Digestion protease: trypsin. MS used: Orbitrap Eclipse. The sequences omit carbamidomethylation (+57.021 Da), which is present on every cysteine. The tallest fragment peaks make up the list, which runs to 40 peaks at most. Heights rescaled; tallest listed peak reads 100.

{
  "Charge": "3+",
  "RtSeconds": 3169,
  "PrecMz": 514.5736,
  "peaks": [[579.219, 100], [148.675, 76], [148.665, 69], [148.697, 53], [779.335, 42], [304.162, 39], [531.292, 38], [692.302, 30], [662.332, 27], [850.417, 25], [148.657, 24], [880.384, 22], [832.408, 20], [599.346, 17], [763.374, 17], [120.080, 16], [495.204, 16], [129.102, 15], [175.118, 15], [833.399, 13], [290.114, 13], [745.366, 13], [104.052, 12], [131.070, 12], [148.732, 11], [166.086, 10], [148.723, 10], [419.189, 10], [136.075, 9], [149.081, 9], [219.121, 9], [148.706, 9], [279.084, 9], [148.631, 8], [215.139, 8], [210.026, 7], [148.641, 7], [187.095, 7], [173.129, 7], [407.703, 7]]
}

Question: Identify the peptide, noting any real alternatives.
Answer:
  KPASFMTSICDER, confident

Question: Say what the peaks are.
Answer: 175.12 = y1; 304.16 = y2; 419.19 = y3; 579.22 = y4; 290.11 = y4^2+; 692.30 = y5; 779.34 = y6; 880.38 = y7; 531.29 = b5; 662.33 = b6; 763.37 = b7; 850.42 = b8; 745.37 = b7-18; 832.41 = b8-18; 104.05 = immonium M; 120.08 = immonium F

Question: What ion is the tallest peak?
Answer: The ion at m/z 579.219 is y4, corresponding to the last 4 residues (CDER), charge 1+.